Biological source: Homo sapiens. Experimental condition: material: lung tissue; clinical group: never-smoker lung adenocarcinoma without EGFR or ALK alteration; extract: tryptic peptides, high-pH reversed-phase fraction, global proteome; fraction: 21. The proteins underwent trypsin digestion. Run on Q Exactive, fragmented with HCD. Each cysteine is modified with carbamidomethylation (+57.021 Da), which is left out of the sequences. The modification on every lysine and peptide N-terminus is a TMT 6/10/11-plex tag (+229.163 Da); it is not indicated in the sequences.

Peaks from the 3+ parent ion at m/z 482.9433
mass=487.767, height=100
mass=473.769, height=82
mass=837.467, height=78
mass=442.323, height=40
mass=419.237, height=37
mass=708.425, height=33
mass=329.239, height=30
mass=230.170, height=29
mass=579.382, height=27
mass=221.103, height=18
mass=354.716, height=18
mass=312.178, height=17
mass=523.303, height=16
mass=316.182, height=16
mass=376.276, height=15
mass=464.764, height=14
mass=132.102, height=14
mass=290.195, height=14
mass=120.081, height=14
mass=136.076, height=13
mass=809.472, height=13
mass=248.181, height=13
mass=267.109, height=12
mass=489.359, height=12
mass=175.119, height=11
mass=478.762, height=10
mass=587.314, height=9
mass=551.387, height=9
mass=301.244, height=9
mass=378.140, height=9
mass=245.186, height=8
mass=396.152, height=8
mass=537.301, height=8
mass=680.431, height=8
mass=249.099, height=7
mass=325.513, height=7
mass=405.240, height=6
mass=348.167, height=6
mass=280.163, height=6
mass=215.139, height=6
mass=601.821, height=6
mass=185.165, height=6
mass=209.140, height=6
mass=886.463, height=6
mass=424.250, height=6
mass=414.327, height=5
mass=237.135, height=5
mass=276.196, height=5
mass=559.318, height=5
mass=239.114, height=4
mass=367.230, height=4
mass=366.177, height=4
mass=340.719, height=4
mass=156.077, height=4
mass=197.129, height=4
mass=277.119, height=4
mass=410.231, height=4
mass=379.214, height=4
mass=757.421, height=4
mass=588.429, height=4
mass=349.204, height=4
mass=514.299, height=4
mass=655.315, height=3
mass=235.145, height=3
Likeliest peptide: VLHEEHVELL
Confidence: confident, 99%
Mods: only the fixed ones
Elemental formula: C63[13C]4H108N15[15N]O19
Theoretical neutral mass: 1445.8081 Da
Mass error: -0.0 ppm
Matched intensity: 62%
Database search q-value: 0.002
Peptide ends: one end was not made by the enzyme
Residues the ladder does not order: none
Fragment assignments: 487.767 -> b6++; 837.467 -> b5; 442.323 -> b2; 419.237 -> b5++; 708.425 -> b4; 329.239 -> b1; 230.170 -> cleaved tag; 579.382 -> b3; 354.716 -> b4++; 132.102 -> y1; 290.195 -> b3++; 809.472 -> a5; 267.109 -> HE internal; 478.762 -> b6-H2O++; 551.387 -> a3; 301.244 -> a1; 378.140 -> HEE-H2O internal; 245.186 -> y2; 396.152 -> HEE internal; 537.301 -> b7++; 680.431 -> a4; 249.099 -> HE-H2O internal; 348.167 -> EHV-H2O internal; 601.821 -> b8++; 209.140 -> HV-CO internal; 414.327 -> a2; 237.135 -> HV internal; 239.114 -> HE-CO internal; 366.177 -> EHV internal; 410.231 -> b5-H2O++